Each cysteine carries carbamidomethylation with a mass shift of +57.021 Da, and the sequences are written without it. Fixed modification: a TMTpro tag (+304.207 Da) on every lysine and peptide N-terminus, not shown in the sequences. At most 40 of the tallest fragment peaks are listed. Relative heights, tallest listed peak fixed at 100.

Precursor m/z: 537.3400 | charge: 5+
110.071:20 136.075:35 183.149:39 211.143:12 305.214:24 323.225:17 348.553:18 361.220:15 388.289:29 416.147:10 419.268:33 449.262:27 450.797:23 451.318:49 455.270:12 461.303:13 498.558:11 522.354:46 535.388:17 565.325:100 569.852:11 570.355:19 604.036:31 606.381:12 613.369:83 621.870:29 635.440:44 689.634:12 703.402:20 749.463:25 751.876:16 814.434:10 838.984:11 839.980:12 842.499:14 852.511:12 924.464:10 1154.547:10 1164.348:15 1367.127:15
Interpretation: KYNDIYKPLLAK
Match probability: 99%
Modifications: only the fixed ones
Chemical formula: C102[13C]28H212N20[15N]8O30
Calculated mass: 2681.6626 Da
Cleavages seen: 8 of 11
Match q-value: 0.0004
Protein: Nucleosome assembly protein 1-like 5 (NAP1L5, Q96NT1)
Protein's organism: Homo sapiens
Measured neutral mass: 2681.664 Da
Order not shown by the fragments: K1-Y2, N3-D4, P8-L9
Annotation:
110.071 20 ?
136.075 35 immonium Y
183.149 39 int. PL-CO
211.143 12 int. PL
305.214 24 intact tag
323.225 17 ?
348.553 18 ?
361.220 15 ?
388.289 29 ?
416.147 10 ?
419.268 33 ?
449.262 27 ?
450.797 23 b2²⁺
451.318 49 y1
455.270 12 ?
461.303 13 ?
498.558 11 ?
522.354 46 y2
535.388 17 ?
565.325 100 b4²⁺
569.852 11 ?
570.355 19 ?
604.036 31 ?
606.381 12 ?
613.369 83 b7³⁺
621.870 29 b5²⁺
635.440 44 y3
689.634 12 ?
703.402 20 b6²⁺
749.463 25 ?
751.876 16 ?
814.434 10 ?
838.984 11 ?
839.980 12 ?
842.499 14 ?
852.511 12 ?
924.464 10 ?
1154.547 10 ?
1164.348 15 ?
1367.127 15 ?

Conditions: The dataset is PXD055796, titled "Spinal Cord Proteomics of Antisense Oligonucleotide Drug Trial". The specimen is from Homo sapiens. Recorded for this sample: run type: fraction series; material: spinal cord tissue; extract: high-pH reversed-phase peptide fraction; fraction: 49. The sample was digested using trypsin. Precursors were fragmented using HCD; instrument: Orbitrap Astral.